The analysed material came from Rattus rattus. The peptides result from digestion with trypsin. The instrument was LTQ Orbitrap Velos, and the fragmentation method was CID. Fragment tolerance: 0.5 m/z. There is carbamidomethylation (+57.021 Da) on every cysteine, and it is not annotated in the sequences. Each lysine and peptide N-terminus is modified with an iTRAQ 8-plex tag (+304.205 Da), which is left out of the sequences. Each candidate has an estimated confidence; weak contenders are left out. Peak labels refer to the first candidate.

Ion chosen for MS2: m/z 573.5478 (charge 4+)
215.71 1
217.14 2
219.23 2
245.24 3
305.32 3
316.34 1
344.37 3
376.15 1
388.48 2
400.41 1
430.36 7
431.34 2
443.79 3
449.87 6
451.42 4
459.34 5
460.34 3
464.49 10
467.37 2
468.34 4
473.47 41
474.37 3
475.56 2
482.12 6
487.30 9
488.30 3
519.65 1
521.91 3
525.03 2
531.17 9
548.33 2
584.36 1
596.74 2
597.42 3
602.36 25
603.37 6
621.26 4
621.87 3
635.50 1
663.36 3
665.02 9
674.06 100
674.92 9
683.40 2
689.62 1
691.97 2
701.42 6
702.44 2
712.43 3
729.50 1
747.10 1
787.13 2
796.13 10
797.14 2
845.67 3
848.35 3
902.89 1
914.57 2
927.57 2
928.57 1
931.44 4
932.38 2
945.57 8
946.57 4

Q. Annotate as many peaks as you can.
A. y(4) (430.36), y(5) (487.30), y(6) (602.36), y(7) (701.42), y(9) (945.57), y(9)(2+) (473.47), b(1) (468.34), b(2) (597.42), b(3) (712.43), b(6)(2+) (674.06), b(8)(2+) (796.13), b(9)(2+) (845.67), b(11)(2+) (931.44), y(9)-H2O (927.57), y(9)-H2O(2+) (464.49), b(6)-H2O(2+) (665.02), y(4) isotope (431.34), y(5) isotope (488.30), y(6) isotope (603.37), y(7) isotope (702.44), y(9)-H2O isotope (928.57), y(9) isotope (946.57)

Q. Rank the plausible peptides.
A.
1) YEDSDKPFVDGPASR, almost certain

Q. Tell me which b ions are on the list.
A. b1, b2, b3, b6, b8, b9 and b11.

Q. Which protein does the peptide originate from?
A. Pre-mRNA cleavage complex 2 protein Pcf11 (Pcf11, A0A8I6GJT1, Rattus norvegicus), residues 1034 to 1048.

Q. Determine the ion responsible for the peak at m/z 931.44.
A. m/z: 931.44 | Ion: b(11)(2+) | Description: the first 11 residues (YEDSDKPFVDG), charge 2+